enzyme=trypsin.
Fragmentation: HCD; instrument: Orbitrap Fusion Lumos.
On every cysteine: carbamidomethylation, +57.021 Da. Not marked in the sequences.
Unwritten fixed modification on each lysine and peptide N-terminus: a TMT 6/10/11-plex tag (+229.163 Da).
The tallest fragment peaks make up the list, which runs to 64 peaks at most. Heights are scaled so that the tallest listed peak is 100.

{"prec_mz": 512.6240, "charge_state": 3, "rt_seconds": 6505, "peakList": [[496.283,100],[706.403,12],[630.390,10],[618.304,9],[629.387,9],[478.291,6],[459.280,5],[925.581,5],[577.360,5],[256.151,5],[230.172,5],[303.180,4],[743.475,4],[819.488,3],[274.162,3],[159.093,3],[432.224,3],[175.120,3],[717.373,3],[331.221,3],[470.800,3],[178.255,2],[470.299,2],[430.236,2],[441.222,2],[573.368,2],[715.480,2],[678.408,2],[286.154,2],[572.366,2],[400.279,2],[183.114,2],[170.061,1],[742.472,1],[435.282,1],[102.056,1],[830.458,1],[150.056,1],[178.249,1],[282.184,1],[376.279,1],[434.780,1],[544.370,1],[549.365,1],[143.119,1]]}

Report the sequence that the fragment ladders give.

The neutral mass of the precursor (m/z 512.6240, 3+) is 1534.850 Da.

The y ladder begins at 19.018 (water plus a proton) and is read from the C-terminus:
y1 175.120: +156.102 = R
y2 303.180: +128.060 = Q
y3 432.224: +129.044 = E
y4 618.304: +186.080 = W
y5 717.373: +99.069 = V
y6 830.458: +113.085 = L/I
Remaining mass between the last y ion and MH+: 705.40 = a gap that this step does not resolve

b series, read from the N-terminus, starting from a proton (1.007):
b1 331.221: +330.214 = T with the terminal +229.16
b2 478.291: +147.070 = F
b3 577.360: +99.069 = V
b4 706.403: +129.043 = E
b5 819.488: +113.085 = L/I

The peptide comes out as TFVELVWEQR, calculated mass 1534.835 Da. The steps do not tell L from I, so the letters chosen there are not shown by the ladders.

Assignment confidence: 99%
Peak assignments:
imm. E 102.06
imm. W 159.09
y1 175.12
whole tag 230.17
y2-NH3 286.15
y2 303.18
b1 331.22
y3 432.22
b2 478.29
a3 549.37
b3 577.36
y4 618.30
a4 678.41
b4 706.40
y5 717.37
b5 819.49
y6 830.46